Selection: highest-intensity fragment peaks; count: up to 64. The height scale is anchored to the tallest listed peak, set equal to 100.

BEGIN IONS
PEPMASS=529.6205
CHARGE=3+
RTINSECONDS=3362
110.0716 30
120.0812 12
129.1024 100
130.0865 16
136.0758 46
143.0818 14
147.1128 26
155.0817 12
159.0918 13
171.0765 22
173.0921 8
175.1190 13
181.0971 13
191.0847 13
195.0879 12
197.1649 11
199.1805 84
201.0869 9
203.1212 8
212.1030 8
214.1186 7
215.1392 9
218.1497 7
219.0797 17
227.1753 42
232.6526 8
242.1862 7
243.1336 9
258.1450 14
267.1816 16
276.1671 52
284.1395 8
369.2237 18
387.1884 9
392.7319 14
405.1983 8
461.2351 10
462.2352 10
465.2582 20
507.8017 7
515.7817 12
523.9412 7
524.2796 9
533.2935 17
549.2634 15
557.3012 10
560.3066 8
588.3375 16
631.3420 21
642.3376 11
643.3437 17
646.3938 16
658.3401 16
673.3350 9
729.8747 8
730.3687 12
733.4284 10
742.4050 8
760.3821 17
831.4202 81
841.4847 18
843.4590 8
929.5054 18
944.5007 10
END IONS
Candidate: KIEADTPWLKEEK
Reliability: 99%
Precursor error: +2.8 ppm | Bonds covered: 7 of 12 | Protein match: ATP-citrate synthase (NEMVEDRAFT_v1g211386, A7SFA3) | Measured neutral mass: 1585.840 Da | Residues the ladder does not order: E3-D5, P7-L9
Interpreted peaks: 147.1128 = y1 +K, 405.1983 = y3 +EE, 533.2935 = y4 +K, 929.5054 = y7 +PWL, 465.2582 = y7 2+, 515.7817 = y8 2+ +T, 673.3350 = y11 2+ +EAD, 729.8747 = y12 2+ +I, 242.1862 = b2 +KI, 658.3401 = b6, 129.1024 = y1-H2O, 130.0865 = y1-NH3, 258.1450 = y2-H2O, 387.1884 = y3-H2O, 462.2352 = b8-H2O 2+, 523.9412 = p-NH3 3+, 159.0918 = immonium W, 524.2796 = p-NH3 3+ isotope

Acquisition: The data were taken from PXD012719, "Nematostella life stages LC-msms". Derived from Nematostella vectensis. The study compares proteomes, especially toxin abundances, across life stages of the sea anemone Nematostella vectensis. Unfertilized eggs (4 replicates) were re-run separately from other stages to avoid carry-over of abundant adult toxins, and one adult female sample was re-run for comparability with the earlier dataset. The digestion used trypsin. MS2 spectra: HCD, acquired on Q Exactive.